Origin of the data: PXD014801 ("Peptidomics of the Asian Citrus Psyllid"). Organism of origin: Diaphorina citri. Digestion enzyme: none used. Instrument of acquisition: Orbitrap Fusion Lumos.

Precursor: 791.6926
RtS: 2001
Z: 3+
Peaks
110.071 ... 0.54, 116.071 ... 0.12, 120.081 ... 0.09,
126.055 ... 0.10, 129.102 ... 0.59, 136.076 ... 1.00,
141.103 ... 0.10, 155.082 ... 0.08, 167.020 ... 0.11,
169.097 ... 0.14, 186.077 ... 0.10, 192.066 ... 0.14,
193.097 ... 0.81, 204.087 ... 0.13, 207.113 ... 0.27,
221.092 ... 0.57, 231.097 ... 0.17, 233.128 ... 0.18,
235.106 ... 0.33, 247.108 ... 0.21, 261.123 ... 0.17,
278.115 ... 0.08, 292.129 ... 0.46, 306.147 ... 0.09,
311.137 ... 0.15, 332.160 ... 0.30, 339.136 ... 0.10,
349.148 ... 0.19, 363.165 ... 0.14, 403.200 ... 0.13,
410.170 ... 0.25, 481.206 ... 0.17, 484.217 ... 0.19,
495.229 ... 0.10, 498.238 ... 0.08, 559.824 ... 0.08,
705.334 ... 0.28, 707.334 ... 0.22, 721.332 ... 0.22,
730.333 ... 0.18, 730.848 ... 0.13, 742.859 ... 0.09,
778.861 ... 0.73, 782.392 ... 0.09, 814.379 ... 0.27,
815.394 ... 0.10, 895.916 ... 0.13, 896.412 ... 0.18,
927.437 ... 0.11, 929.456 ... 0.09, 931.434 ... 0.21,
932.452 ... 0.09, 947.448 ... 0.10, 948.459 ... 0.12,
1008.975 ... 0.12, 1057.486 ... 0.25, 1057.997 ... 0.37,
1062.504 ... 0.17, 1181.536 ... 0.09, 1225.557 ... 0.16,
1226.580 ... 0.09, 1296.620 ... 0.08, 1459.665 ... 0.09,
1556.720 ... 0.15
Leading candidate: GYAGYAYAPYAYGGPKYYGSHP (confidence 0.99)
Modified residues: none
Error: +0.9 ppm
Share of listed intensity explained: 63%
Backbone bonds with an ion: 13 of 21
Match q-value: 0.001
Protein: Cuticle protein 12.5-like (LOC103520723, A0A3Q0JK44)
Residues: 138-159
Taxon: Diaphorina citri
Measured neutral mass: 2372.056 Da
Fragment assignments: {"imm H": 110.071, "y1": 116.071, "imm Y": 136.076, "internal AP-CO": 141.103, "internal GP": 155.082, "internal AP": 169.097, "a2": 193.097, "internal YA-CO": 207.113, "b2": 221.092, "internal PY-CO": 233.128, "internal YA": 235.106, "internal PY": 261.123, "internal YGG": 278.115, "b3": 292.129, "internal AYA": 306.147, "internal YAP": 332.160, "b4": 349.148, "internal AGYA": 363.165, "internal AYAP": 403.200, "y13-H2O++": 721.332, "y13++": 730.333, "y14++": 778.861, "y15++": 814.379, "y16++": 895.916, "y16++ isotope": 896.412, "y17++": 931.434, "y8": 948.459, "y10": 1062.504, "y11": 1225.557, "y12": 1296.620, "y13": 1459.665, "y14": 1556.720}